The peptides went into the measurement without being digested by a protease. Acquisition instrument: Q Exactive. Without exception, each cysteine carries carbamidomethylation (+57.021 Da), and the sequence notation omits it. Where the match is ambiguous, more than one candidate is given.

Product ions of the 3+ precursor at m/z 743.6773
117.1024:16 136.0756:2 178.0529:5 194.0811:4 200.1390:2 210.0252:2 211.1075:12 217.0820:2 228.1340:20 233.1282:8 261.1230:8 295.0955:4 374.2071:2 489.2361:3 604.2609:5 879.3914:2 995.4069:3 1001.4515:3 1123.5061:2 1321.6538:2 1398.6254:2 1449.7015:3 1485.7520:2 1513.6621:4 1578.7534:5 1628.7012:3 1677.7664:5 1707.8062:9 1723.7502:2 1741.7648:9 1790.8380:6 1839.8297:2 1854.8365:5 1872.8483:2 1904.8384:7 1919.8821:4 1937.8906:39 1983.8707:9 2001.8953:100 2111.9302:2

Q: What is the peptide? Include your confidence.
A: VQPYLDDFQKKWQEEM[+15.9949]E
Reliability: 0.99

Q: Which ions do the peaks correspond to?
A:
295.0955,y2
995.4069,y7
1123.5061,y8
1398.6254,y10
1513.6621,y11
1628.7012,y12
1741.7648,y13
1904.8384,y14
2001.8953,y15
1001.4515,y15 2+
228.1340,b2
1677.7664,y13-CH4SO
1723.7502,y13-H2O
1937.8906,y15-CH4SO
1983.8707,y15-H2O
2111.9302,y16-H2O
211.1075,b2-NH3
200.1390,a2
233.1282,internal-PY-CO
261.1230,internal-PY
374.2071,internal-PYL
489.2361,internal-PYLD
604.2609,internal-PYLDD
136.0756,immonium Y

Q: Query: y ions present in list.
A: y2, y7, y8, y10, y11, y12, y13, y14 and y15.

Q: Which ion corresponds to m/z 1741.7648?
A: The ion at m/z 1741.7648 is y13, corresponding to the last 13 residues (LDDFQKKWQEEME), charge 1+.